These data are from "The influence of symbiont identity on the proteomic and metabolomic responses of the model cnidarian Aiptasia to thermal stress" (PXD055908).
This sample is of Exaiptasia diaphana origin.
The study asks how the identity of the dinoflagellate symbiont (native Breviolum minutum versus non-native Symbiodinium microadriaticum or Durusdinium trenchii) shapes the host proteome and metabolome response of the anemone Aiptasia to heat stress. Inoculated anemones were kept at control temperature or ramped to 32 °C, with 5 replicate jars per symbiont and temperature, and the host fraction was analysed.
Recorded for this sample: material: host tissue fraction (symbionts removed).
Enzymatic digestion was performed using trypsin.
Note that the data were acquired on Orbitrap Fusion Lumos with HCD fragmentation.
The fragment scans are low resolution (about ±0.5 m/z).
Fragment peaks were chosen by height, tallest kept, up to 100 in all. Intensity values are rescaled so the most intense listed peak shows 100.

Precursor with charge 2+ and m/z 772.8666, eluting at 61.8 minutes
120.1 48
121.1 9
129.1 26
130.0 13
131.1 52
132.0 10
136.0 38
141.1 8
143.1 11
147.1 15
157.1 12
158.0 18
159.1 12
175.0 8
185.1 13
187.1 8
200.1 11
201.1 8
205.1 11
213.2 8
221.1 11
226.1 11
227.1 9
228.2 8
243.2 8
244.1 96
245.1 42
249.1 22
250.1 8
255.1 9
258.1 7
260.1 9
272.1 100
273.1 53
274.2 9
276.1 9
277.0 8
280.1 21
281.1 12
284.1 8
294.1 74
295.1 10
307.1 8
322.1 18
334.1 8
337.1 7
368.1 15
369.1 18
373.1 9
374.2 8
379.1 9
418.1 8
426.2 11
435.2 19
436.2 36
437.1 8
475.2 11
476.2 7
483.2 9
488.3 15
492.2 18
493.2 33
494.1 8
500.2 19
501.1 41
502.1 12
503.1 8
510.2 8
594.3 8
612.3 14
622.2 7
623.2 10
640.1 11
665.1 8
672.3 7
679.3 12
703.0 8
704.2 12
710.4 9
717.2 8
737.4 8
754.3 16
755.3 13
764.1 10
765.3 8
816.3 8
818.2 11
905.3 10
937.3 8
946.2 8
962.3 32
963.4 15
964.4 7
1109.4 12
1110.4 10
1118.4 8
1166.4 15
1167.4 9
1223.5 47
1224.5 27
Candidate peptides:
  (+57.02)-TYGGFGSNTDDILK | medium
Precursor neutral mass: 1543.719 Da
Fragment assignments: a2 = 294.1, a1 = 131.1, F immonium = 120.1, y12 = 1223.5, Y immonium = 136.0, b4 = 436.2, y9 = 962.3, y12 isotope = 1224.5, y1-H2O = 129.1, b2 = 322.1, y9 isotope = 963.4, y11 = 1166.4, y4 = 488.3, y1 = 147.1, a6 or y12^2 = 612.3, y10 = 1109.4, y6 = 704.2, y7 = 818.2, b6 = 640.1, y10 isotope = 1110.4, precursor-H2O^2 = 764.1, y8 = 905.3, b3 = 379.1, y3 = 373.1, y11 isotope = 1167.4, y2 = 260.1, y2-NH3 = 243.2, b4 isotope = 437.1, b4-H2O = 418.1, b6-H2O = 622.2